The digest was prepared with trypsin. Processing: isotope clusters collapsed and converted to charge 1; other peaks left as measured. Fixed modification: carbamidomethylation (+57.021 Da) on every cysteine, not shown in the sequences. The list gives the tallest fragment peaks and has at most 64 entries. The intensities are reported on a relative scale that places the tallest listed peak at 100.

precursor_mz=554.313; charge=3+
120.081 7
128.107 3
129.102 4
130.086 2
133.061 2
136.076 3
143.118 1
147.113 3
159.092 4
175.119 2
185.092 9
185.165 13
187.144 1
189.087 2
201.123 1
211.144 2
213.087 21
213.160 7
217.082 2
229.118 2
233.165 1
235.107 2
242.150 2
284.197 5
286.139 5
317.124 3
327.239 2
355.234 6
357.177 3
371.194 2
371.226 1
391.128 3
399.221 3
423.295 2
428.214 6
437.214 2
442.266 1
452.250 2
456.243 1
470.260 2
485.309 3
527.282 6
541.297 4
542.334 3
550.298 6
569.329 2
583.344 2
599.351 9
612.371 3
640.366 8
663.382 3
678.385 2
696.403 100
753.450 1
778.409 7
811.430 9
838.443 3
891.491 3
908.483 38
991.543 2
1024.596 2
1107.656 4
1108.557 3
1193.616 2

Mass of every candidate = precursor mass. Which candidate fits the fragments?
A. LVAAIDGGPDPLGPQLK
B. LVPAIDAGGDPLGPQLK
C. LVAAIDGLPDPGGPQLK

C = LVAAIDGLPDPGGPQLK. b and y ions matched in the spectrum: 9 for A, 4 for B and 14 for C.

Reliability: near certain
Peak annotations: y1-H2O (129.102) | y1-NH3 (130.086) | y1 (147.113) | internal PD-CO (185.092) | a2 (185.165) | internal ID-CO (201.123) | internal LP (211.144) | internal PD (213.087) | b2 (213.160) | internal ID (229.118) | internal QL (242.150) | b3 (284.197) | internal IDG (286.139) | a4 (327.239) | b4 (355.234) | internal AIDG (357.177) | internal AAID (371.194) | y3-NH3 (371.226) | internal IDGL (399.221) | internal PGGPQ (437.214) | y4 (485.309) | y5 (542.334) | internal PGGPQL (550.298) | b6 (583.344) | y6 (599.351) | a7 (612.371) | b7 (640.366) | y7 (696.403) | b8 (753.450) | y8 (811.430) | y9 (908.483) | y12 (1193.616)